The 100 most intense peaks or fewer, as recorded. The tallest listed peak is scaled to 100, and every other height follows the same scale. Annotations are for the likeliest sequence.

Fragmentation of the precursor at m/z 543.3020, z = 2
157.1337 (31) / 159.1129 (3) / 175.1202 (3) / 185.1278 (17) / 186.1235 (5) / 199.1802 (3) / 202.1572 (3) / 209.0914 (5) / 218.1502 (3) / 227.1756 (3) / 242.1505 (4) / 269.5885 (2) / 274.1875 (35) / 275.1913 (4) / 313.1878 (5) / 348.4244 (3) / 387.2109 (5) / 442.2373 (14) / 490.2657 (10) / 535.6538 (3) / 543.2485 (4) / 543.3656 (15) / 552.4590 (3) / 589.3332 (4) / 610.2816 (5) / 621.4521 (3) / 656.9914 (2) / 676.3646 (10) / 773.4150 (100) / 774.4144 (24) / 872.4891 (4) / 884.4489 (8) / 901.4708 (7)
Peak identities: a2 at 157.1337, y1 at 175.1202, b2 at 185.1278, int. LQ at 242.1505, y2 at 274.1875, y2 isotope at 275.1913, b3 at 313.1878, y7^2+ at 387.2109, y8-18^2+ at 442.2373, y4 at 490.2657, y5 at 589.3332, y6 at 676.3646, y7 at 773.4150, y7 isotope at 774.4144, y8-17 at 884.4489, y8 at 901.4708
Top candidate: ALQPSVTDVR
ID confidence: 99%
Alternatives: n/a
Mods: none
Calculated monoisotopic mass: 1084.5877 Da
Mass error: +1.6 ppm
Cleavages seen: 7 of 9
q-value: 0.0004

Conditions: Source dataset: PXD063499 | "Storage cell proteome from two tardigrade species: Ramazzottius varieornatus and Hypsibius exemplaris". Species in the dataset: Ramazzottius varieornatus and Hypsibius exemplaris. Experimental condition: material: storage cells; treatment: starved 48 h. For digestion, trypsin was used. Mass spectrometer Orbitrap Exploris 480, fragmentation HCD.